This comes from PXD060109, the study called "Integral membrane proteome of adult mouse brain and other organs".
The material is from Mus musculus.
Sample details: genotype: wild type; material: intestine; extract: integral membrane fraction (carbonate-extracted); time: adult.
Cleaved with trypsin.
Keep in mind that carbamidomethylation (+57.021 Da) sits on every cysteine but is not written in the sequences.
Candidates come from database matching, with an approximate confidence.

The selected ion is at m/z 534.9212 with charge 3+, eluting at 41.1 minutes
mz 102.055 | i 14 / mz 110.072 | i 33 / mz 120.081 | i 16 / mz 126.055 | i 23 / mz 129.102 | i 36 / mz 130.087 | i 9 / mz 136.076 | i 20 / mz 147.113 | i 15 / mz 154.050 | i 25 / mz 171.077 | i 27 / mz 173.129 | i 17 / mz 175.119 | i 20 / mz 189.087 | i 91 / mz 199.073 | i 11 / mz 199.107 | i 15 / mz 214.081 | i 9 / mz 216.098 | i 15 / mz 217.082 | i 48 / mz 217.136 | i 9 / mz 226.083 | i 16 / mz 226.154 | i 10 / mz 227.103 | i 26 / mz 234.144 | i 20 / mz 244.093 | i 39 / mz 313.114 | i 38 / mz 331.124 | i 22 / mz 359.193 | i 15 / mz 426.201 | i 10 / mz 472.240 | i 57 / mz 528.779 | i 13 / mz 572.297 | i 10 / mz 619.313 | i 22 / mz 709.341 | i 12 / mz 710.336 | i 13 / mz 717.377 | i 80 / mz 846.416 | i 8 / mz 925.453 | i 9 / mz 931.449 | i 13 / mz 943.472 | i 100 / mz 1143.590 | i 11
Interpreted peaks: y1 +K 147.113, y2 +S 234.144, y6 717.377, y6++ 359.193, y7 +E 846.416, y8 +P 943.472, y8++ 472.240, y9++ +L 528.779, y10 +S 1143.590, y10++ 572.297, b2 +SE 217.082, b3 +N 331.124, y1-H2O 129.102, y1-NH3 130.087, y8-H2O 925.453, b2-H2O 199.073, b3-H2O 313.114, a2 189.087, int. PE-CO 199.107, int. EN-CO 216.098, int. EN-H2O 226.083, int. PK 226.154, int. PE 227.103, int. EN 244.093, int. PEPKEE 710.336, E immonium 102.055
Top hit: SENESLPEPKEESK
How sure: 99%
Mods: none
Elemental formula: C66H107N17O29
Calculated monoisotopic mass: 1601.7421 Da
Error: -0.2 ppm
Explained intensity: 74%
Bond coverage: 9 of 13
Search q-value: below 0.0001
Protein match: MICOS complex subunit Mic27 (Apool, Q78IK4)
Protein positions: 187-200
Organism: Mus musculus
Observed mass: 1601.742 Da
Order not shown by the fragments: S1-E2, P9-E12